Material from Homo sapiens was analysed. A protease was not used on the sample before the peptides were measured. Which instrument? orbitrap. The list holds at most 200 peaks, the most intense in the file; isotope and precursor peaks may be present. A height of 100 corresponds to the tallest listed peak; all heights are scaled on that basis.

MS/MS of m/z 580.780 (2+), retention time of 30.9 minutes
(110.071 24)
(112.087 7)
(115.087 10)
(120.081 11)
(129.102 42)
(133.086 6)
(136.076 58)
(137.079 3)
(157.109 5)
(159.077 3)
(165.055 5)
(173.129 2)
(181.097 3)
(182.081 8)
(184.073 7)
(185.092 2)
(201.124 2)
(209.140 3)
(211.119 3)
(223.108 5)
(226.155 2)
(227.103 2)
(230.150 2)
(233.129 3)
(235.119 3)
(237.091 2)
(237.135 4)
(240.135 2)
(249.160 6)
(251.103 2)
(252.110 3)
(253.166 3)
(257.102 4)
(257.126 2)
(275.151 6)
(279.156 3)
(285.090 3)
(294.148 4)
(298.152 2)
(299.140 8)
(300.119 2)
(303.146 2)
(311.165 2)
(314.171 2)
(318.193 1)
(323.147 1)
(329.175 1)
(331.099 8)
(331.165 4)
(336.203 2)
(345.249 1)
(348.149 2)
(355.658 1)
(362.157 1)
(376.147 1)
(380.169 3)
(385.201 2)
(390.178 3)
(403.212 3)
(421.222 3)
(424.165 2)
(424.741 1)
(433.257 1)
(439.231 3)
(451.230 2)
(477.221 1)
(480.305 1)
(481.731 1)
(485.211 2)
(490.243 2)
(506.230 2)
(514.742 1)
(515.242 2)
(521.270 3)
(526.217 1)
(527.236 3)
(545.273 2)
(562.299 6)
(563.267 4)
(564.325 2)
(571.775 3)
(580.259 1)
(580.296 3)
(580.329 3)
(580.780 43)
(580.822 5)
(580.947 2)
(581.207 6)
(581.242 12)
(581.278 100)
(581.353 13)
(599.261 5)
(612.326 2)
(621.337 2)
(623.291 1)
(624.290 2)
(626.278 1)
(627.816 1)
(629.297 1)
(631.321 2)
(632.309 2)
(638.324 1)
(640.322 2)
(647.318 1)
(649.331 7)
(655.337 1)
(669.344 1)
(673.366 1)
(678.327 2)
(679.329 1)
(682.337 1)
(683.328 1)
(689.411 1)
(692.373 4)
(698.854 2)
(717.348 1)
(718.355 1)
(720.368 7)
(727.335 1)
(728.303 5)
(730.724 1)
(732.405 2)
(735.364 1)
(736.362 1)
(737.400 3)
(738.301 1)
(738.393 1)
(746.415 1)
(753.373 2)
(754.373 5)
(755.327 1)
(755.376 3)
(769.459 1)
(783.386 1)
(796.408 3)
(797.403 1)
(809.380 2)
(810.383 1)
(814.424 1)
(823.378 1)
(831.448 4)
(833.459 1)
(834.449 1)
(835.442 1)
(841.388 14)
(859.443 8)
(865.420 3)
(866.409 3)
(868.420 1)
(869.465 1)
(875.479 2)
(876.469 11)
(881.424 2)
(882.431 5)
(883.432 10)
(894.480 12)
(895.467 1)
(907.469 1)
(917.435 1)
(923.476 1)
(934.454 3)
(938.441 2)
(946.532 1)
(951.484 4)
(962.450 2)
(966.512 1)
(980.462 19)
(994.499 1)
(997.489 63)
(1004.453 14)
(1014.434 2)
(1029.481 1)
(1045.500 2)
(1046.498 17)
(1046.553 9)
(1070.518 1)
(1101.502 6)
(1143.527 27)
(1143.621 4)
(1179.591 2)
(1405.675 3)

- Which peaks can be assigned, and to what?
  imm(Y) (136.08), prec^2+ (580.78), y7 (841.39), y8 (1004.45), b7 (876.47), y1 (182.08), b7-17 (859.44), b6 (720.37), imm(R-17) (112.09), b5 (649.33), b4 (562.30), y5 (599.26), y6 (728.30), a6 (692.37), imm(Y) M+1 (137.08), prec-18^2+ (571.78), y2 (285.09), y3-17 (424.17), b5-18 (631.32), b8-17 (962.45), b2-17 (303.15), b5-17 (632.31), b4-17 (545.27), a5 (621.34), b8^2+ (490.24), b3 (433.26), b8-17^2+ (481.73), y7-18 (823.38)

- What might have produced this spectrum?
  RYLESARCY
Match probability: 99%
Other contenders: -

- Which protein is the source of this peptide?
  Vacuolar protein sorting-associated protein 18 homolog (VPS18, Q9P253), residues 438 to 446.